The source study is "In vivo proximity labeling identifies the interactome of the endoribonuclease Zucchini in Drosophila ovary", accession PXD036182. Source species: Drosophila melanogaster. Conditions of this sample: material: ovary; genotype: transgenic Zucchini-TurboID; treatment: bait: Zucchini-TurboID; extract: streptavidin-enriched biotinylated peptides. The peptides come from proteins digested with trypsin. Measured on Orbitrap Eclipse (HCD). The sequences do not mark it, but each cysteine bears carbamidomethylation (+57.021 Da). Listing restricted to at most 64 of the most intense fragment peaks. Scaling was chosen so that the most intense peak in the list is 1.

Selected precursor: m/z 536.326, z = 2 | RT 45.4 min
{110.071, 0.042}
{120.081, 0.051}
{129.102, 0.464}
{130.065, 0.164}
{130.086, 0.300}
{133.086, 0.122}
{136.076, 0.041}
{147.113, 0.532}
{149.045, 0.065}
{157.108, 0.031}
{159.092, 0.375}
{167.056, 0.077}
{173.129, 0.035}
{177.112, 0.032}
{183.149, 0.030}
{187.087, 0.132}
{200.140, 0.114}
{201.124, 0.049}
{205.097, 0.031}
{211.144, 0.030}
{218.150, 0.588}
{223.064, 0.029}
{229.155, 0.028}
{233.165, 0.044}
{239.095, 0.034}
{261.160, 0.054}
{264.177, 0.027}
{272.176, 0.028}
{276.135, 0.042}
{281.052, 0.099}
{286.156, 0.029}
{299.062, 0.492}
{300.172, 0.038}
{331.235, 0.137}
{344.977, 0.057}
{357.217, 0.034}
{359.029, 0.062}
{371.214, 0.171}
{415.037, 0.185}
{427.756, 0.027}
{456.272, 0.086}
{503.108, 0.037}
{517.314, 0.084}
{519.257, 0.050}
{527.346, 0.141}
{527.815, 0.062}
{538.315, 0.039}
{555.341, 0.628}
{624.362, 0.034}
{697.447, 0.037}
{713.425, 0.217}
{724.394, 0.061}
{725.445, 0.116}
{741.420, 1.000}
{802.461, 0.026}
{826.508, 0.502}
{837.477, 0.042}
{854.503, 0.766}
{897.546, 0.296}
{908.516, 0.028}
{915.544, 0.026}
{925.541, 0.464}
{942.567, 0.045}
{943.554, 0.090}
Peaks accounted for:
y1 +K: 147.113
y2 +A: 218.150
y3 +L: 331.235
y4 +W: 517.314
y6 +WV: 802.461
y7 +L: 915.544
b3 +RLW: 456.272
b4 +V: 555.341
b5 +W: 741.420
b5++: 371.214
b6 +L: 854.503
b6++: 427.756
b7 +A: 925.541
y1-H2O: 129.102
y1-NH3: 130.086
y2-H2O: 200.140
y2-NH3: 201.124
b4-NH3: 538.315
b5-NH3: 724.394
b6-NH3: 837.477
b7-NH3: 908.516
a4: 527.346
a5: 713.425
a6: 826.508
a7: 897.546
prec-NH3++: 527.815
int(LW-CO): 272.176
int(WV): 286.156
int(LW): 300.172
immonium W: 159.092
Assignment: RLWVWLAK
Estimated confidence: 99%
Modified residues: none | Intensity explained: 75% | Bond coverage: 7 of 7 | From protein: Adenylosuccinate lyase (Adsl, Q95SP9)